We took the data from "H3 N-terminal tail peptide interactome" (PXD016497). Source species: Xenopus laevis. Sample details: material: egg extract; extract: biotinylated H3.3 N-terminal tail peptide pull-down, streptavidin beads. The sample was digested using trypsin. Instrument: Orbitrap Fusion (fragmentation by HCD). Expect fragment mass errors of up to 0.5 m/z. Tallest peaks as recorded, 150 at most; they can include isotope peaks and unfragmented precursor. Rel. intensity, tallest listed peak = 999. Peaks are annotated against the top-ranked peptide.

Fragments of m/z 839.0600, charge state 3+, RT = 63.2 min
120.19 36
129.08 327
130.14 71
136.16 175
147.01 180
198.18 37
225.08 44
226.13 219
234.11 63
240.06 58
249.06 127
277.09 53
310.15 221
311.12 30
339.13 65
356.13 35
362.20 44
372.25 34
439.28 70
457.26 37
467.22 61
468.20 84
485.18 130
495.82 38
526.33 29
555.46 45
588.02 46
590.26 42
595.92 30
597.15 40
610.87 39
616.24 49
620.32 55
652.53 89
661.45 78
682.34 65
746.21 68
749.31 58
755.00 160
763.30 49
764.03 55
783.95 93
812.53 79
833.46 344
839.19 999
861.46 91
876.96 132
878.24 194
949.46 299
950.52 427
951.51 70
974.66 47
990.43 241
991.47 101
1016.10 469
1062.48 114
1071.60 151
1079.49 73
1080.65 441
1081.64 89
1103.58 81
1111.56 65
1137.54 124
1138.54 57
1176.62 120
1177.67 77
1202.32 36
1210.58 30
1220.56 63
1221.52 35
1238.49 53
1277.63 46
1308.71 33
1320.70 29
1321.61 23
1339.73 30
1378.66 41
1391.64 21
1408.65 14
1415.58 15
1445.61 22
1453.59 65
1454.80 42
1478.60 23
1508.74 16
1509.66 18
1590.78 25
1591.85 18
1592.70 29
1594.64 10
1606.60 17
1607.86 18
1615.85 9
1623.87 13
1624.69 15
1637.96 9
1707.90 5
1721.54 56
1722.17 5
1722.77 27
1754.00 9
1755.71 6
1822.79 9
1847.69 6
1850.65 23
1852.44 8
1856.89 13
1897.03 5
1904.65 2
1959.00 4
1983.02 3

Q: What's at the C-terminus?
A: Lysine, written K.

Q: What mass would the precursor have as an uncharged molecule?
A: 2514.158 Da, calculated as (m/z − 1.00728) × 3.

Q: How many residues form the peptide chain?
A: Residue count: 20.

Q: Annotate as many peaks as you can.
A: y1 147.01 | y2 310.15 | y3 439.28 | y5 682.34 | y9++ 590.26 | y10 1308.71 | y12 1508.74 | y12++ 755.00 | y13 1623.87 | y13++ 812.53 | y14++ 876.96 | y15++ 950.52 | y16++ 1016.10 | y17++ 1080.65 | b3 356.13 | b4 485.18 | b5 616.24 | b6 763.30 | b16++ 974.66 | b18++ 1103.58 | y1-H2O 129.08 | y17-H2O++ 1071.60 | b3-NH3 339.13 | b4-H2O 467.22 | b4-NH3 468.20 | b8-NH3 990.43 | a4 457.26 | imm. F 120.19 | imm. Y 136.16 | b8-NH3 13C 991.47 | y12 13C 1509.66 | y13 13C 1624.69

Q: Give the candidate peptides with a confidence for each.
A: (+42.01)-ANKEMFEDTVEERVINEEYK
Estimated probability: 0.99

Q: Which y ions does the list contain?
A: y1, y2, y3, y5, y9, y10, y12, y13, y14, y15, y16 and y17.

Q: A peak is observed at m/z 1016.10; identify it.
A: The m/z 1016.10 peak is y16++, meaning the last 16 residues (MFEDTVEERVINEEYK), charge 2+.